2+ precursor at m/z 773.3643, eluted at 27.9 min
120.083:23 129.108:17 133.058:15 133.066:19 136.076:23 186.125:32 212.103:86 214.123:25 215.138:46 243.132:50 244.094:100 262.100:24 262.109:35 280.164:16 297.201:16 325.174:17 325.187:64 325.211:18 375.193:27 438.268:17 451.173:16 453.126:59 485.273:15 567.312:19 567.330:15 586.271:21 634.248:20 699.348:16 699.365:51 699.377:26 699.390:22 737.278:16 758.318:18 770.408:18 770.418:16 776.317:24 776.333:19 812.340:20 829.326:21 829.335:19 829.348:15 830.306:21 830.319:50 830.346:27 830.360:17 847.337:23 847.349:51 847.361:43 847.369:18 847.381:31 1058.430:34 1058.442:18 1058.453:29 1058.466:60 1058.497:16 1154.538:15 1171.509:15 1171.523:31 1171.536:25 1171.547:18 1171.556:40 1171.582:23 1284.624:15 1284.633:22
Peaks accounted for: 262.100 [y2 +EN], 375.193 [y3 +L], 699.365 [y6 +PNI], 770.408 [y7 +A], 776.317 [b8], 847.361 [b9 +A], 1058.453 [b11 +PN], 1171.536 [b12 +I], 1284.624 [b13 +L], 244.094 [y2-H2O], 758.318 [b8-H2O], 829.348 [b9-H2O], 830.319 [b9-NH3], 186.125 [a2], 325.187 [PNI internal], 438.268 [PNIL internal], 567.312 [PNILE internal], 120.083 [imm F]
Best hit: NVGDEGGFAPNILEN (probable, 90%)
Modified residues: none
Molecular formula: C66H100N18O25
Theoretical neutral mass: 1544.7107 Da
Error: +2.2 ppm
Explained intensity: 33%
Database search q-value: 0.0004
Observed mass: 1544.714 Da

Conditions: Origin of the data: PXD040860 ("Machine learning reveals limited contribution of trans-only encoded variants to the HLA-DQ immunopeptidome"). Source species: Homo sapiens. There was no protease digestion in this experiment. The experiment used TripleTOF 5600 as its mass spectrometer.